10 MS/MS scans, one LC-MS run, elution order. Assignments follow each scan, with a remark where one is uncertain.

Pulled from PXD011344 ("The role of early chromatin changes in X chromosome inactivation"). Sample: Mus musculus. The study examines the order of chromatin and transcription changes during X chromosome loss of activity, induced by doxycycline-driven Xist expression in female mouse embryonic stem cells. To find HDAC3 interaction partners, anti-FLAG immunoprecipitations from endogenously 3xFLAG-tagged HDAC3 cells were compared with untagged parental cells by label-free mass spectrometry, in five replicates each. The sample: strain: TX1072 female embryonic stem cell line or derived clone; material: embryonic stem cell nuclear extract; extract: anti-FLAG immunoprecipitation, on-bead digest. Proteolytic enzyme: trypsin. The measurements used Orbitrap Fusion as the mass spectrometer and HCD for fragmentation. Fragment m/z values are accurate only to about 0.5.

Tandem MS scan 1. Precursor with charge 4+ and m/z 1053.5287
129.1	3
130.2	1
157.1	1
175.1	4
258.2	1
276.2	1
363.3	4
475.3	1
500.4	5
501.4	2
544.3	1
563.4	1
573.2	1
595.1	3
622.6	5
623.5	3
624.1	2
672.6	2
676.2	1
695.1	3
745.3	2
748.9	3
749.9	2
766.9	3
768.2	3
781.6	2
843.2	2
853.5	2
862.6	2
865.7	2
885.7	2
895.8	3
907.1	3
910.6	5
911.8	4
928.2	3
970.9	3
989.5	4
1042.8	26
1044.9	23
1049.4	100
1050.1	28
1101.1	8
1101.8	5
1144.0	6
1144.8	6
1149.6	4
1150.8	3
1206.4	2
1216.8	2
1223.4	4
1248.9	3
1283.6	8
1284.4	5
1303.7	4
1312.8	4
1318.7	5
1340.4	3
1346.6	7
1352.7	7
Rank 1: RTPLPSEEPHQASLSSTLQRPSSLSSQQSWSTRAESTR isolated at M+1, 0.85; anything else, 0.15
Identified fragments: 129.1: a1, 175.1: y1, 363.3: y3, 563.4: y5, 781.6: b7, 862.6: y15^2, 910.6: b8

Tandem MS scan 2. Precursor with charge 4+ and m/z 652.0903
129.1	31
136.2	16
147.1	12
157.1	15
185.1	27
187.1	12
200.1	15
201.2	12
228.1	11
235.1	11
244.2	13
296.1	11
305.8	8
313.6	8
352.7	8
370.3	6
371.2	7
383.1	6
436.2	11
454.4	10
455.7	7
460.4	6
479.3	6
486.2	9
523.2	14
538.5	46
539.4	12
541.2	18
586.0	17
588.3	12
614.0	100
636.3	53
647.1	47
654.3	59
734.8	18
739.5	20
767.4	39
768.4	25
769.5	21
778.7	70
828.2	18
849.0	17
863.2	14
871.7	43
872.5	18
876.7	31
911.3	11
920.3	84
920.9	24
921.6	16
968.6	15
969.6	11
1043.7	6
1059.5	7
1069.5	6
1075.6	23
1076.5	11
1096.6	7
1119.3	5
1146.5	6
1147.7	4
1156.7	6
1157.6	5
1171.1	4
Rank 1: SAHSASLIPSVSN[+0.9840]GSLKFQSPPHAGK, 0.85; anything else, 0.15
Identified fragments: 129.1: y1-18, 147.1: y1, 187.1: y2-17, 228.1: b5^2, 296.1: b3, 383.1: b4, 436.2: b5-18, 523.2: b6-18, 541.2: b6, 588.3: y6-18, 614.0: y18^3, 636.3: b7-18, 654.3: b7, 734.8: y14^2, 767.4: b8, 768.4: b8 13C, 778.7: y15^2, 828.2: y16^2, 871.7: y17^2, 920.3: y18^2, 968.6: y9, 969.6: y9 13C, 1096.6: y10

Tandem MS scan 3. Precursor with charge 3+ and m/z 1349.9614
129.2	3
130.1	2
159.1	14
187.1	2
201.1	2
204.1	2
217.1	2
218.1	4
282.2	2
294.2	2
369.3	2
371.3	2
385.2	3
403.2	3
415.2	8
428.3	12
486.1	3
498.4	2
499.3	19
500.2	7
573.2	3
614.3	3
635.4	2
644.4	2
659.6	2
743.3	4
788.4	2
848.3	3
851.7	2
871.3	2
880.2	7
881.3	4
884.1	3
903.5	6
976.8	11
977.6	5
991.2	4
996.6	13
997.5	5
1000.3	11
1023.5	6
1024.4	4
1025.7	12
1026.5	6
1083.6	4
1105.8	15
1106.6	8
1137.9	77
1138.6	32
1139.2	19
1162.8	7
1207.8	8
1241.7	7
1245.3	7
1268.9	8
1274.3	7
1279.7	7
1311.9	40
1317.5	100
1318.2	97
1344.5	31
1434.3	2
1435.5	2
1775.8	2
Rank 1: DLWASKSDNEETLGRPAQPPNAGES[+79.9663]PHSPGVEDAPIAK, 0.75; anything else, 0.25
Identified fragments: 129.2: y1-18, 159.1: immonium W, 218.1: y2, 415.2: b3, 428.3: y4, 486.1: b4, 499.3: y5, 500.2: y5 13C, 573.2: b5, 614.3: y6, 788.4: b7, 903.5: b8, 976.8: y20-98^2 or y19^2, 996.6: y10, 997.5: y10 13C, 1000.3: b18^2, 1025.7: y20^2, 1083.6: y11, 1207.8: b34^3, 1245.3: b36-98^3, 1268.9: b37-98^3, 1311.9: y37^3, 1317.5: parent-98^3, 1434.3: b27-98^2

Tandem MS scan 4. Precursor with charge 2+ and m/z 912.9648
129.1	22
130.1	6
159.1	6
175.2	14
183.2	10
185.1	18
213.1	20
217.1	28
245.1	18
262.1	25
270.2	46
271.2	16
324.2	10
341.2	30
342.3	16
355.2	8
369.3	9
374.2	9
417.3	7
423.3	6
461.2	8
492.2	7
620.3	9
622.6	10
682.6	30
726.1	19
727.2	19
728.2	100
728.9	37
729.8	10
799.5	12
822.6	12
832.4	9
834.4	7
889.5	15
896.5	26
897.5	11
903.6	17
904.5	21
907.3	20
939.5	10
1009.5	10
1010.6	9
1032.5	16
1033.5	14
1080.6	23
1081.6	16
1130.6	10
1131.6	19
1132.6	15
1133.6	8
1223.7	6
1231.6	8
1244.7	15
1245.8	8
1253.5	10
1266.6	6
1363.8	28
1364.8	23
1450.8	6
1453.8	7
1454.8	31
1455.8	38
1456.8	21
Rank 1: MLESPSVAIYIKDDSR isolated at M+1, 0.99
Identified fragments: 175.2: y1, 217.1: a2, 245.1: b2, 262.1: y2, 374.2: b3, 461.2: b4, 492.2: y4, 620.3: y5, 682.6: y12^2, 726.1: y13^2, 896.5: y7, 897.5: y7 13C, 903.6: parent-18^2, 1009.5: y8, 1080.6: y9, 1081.6: y9 13C, 1266.6: y11, 1363.8: y12, 1364.8: y12 13C, 1450.8: y13

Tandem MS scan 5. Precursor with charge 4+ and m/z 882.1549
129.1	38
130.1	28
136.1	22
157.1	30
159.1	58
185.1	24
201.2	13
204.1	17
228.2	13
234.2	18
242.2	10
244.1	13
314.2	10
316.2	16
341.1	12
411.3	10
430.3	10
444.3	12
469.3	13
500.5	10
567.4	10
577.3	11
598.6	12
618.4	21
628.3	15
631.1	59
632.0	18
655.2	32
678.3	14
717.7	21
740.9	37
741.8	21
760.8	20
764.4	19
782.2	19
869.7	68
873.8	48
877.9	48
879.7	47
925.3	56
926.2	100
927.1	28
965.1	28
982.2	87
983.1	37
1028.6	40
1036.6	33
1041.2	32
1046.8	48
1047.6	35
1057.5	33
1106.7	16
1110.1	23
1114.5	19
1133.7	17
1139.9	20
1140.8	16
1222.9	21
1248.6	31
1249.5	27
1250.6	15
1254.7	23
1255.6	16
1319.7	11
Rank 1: R[+0.9840]LSENNCSLDDWEIGAGHLSSSAFNSEKNESK, 0.15; RLSENN[+0.9840]CSLDDWEIGAGHLSSSAFNSEKNESK, 0.10; RLSEN[+0.9840]NCSLDDWEIGAGHLSSSAFNSEKNESK, 0.10; anything else, 0.65
The doubt is over which residue is modified.
Identified fragments for the leading candidate: 129.1: y1-18, 136.1: b2^2, 159.1: immonium W, 234.2: y2, 244.1: b4^2, 341.1: b3-17, 411.3: y7^2, 469.3: b4-18, 567.4: b10^2, 577.3: y10^2, 598.6: y17^3, 655.2: y19^3, 717.7: b12^2, 764.4: y14^2, 877.9: parent-18^4, 925.3: y18^2, 982.2: y19^2, 1046.8: y20^2, 1133.7: b10, 1139.9: y21^2, 1222.9: b23^2, 1248.6: b11, 1249.5: b11 13C, 1254.7: y23^2

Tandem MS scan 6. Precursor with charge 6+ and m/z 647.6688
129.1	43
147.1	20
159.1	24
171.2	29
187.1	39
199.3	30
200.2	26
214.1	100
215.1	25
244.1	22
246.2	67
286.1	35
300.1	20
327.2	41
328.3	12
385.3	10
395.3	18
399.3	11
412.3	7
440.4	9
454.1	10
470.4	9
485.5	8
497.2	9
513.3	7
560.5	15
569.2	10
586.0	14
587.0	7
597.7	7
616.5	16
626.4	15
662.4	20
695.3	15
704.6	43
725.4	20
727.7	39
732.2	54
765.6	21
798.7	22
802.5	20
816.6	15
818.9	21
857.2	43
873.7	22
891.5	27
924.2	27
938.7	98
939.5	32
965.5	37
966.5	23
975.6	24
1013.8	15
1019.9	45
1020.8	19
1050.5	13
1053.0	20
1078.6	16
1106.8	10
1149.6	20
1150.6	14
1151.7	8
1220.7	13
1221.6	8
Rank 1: VNIIGEVVDQGSTDLKIDHTGFSPHAAIYSTRPDVK isolated at M+1, 0.40; VNIIGEVVDQ[+0.9840]GSTDLKIDHTGFSPHAAIYSTRPDVK, 0.30; anything else, 0.30
The extra dalton could be deamidation or an isotope peak.
Identified fragments for the leading candidate: 129.1: y1-18, 147.1: y1, 214.1: b2, 246.2: y2, 327.2: b3, 412.3: a4, 440.4: b4, 497.2: b5, 626.4: b6, 662.4: y18^3, 725.4: b7, 802.5: y7, 857.2: y23^3, 873.7: y16^2, 891.5: b17^2, 924.2: y17^2, 938.7: y26^3, 965.5: y8, 966.5: y8 13C, 1019.9: y28^3, 1078.6: y9, 1106.8: y20^2, 1149.6: y10, 1150.6: y10 13C, 1220.7: y11, 1221.6: y11 13C

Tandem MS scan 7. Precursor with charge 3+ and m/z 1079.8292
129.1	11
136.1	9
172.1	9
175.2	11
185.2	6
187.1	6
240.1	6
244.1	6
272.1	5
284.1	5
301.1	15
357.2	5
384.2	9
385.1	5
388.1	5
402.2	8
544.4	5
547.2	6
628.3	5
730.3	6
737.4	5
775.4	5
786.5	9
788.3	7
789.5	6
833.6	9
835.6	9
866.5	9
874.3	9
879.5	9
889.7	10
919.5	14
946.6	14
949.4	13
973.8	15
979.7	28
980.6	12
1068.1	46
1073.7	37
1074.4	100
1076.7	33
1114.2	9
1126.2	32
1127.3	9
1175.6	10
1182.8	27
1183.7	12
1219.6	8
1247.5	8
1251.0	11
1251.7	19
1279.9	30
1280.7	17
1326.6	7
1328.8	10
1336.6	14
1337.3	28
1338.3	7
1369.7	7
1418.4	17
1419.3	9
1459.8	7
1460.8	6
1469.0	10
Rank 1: no peptide assigned

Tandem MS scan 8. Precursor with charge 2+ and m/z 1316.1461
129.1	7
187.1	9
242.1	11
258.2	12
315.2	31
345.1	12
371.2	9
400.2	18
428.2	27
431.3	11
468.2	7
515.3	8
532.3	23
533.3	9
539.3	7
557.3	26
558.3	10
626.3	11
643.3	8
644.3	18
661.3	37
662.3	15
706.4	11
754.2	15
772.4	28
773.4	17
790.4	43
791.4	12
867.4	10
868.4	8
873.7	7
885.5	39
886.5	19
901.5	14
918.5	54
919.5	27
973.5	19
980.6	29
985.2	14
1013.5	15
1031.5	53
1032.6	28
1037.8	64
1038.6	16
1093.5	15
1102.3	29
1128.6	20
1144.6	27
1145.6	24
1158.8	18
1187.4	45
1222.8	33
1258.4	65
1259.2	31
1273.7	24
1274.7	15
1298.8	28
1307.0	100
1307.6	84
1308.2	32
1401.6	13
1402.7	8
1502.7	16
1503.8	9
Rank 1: DAAGLESQLQDTQELLQEETRQK isolated at M+1, 0.85; anything else, 0.15
Identified fragments: 129.1: y1-18, 187.1: b2, 258.2: b3, 315.2: b4, 400.2: a5, 428.2: b5, 431.3: y3, 515.3: y4-17, 532.3: y4, 533.3: y4 13C, 539.3: b6-18, 557.3: b6, 558.3: b6 13C, 626.3: b7-18, 643.3: y5-18, 644.3: b7, 661.3: y5, 662.3: y5 13C, 772.4: b8, 790.4: y6, 791.4: y6 13C, 867.4: b9-18, 873.7: y14^2, 885.5: b9, 886.5: b9 13C, 901.5: y7-17, 918.5: y7, 919.5: y7 13C, 985.2: y16-18^2, 1013.5: b10, 1031.5: y8, 1032.6: y8 13C, 1037.8: y17^2, 1102.3: y18^2, 1128.6: b11, 1144.6: y9, 1145.6: y9 13C, 1158.8: y19^2, 1187.4: y20^2, 1222.8: y21^2, 1258.4: y22^2, 1273.7: y10, 1274.7: y10 13C, 1307.0: parent-18^2, 1307.6: parent-17^2, 1401.6: y11, 1402.7: y11 13C, 1502.7: y12, 1503.8: y12 13C

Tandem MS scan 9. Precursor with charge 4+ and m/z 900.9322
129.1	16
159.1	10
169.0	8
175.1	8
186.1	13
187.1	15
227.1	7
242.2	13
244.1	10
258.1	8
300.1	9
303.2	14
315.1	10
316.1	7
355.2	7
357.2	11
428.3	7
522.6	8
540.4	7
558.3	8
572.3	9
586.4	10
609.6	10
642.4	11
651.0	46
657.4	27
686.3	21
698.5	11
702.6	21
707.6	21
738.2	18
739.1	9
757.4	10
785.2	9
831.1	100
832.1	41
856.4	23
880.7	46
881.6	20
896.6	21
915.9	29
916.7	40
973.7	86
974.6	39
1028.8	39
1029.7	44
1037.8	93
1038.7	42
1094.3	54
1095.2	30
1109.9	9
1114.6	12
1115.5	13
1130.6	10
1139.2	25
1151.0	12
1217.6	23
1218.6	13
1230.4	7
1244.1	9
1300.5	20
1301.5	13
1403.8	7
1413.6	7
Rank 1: GQGGEEKAVEEGELLQDAVGEAWSLGSSEPKEQR isolated at M+1, 0.75; GQGGEEKAVEEGELLQ[+0.9840]DAVGEAWSLGSSEPKEQR, 0.15; anything else, 0.10
The extra dalton could be deamidation or an isotope peak.
Identified fragments for the leading candidate: 159.1: immonium W, 169.0: b2-17, 175.1: y1, 186.1: b2, 300.1: b4, 303.2: y2, 558.3: b6, 586.4: b12^2, 609.6: y11^2, 651.0: b13^2, 657.4: y5, 686.3: b7, 702.6: y12^2, 707.6: b14^2, 738.2: y13^2, 757.4: b8, 831.1: y15^2, 856.4: b9, 880.7: y16^2, 896.6: parent-18^4, 915.9: y17^2 or y25^3, 973.7: y18^2, 1037.8: y19^2, 1094.3: y20^2, 1114.6: b11, 1130.6: y10, 1139.2: y32^3, 1151.0: y21^2, 1217.6: y11, 1218.6: y11 13C, 1300.5: b13, 1301.5: b13 13C, 1403.8: y12, 1413.6: b14

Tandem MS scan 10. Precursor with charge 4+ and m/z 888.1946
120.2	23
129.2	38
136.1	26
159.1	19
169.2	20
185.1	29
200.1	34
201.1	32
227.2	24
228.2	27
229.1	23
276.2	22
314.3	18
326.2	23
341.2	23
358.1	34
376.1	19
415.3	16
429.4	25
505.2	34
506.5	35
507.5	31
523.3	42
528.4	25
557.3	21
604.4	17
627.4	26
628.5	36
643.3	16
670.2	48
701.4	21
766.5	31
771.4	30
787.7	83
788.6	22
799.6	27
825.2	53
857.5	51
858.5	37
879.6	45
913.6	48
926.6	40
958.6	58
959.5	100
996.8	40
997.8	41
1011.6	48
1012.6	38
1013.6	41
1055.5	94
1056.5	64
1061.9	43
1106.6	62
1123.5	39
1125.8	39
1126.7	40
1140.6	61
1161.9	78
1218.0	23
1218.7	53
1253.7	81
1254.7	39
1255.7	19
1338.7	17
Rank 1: DLEWVERLDVTLGPVPEVSETQPTPQNQDQK isolated at M+2, 0.80; DLEWVERLDVTLGPVPEVSETQPTPQNQDQ[+0.9840]K isolated at M+1, 0.05; anything else, 0.15
The extra dalton could be deamidation or an isotope peak.
Identified fragments for the leading candidate: 129.2: y1-18, 159.1: immonium W, 358.1: b3, 429.4: y7^2, 528.4: y9^2, 628.5: b10^2, 643.3: b5, 857.5: y7, 913.6: y16^2, 926.6: y25^3, 958.6: y8, 1011.6: y18^2, 1055.5: y9, 1056.5: y9 13C, 1338.7: b11-18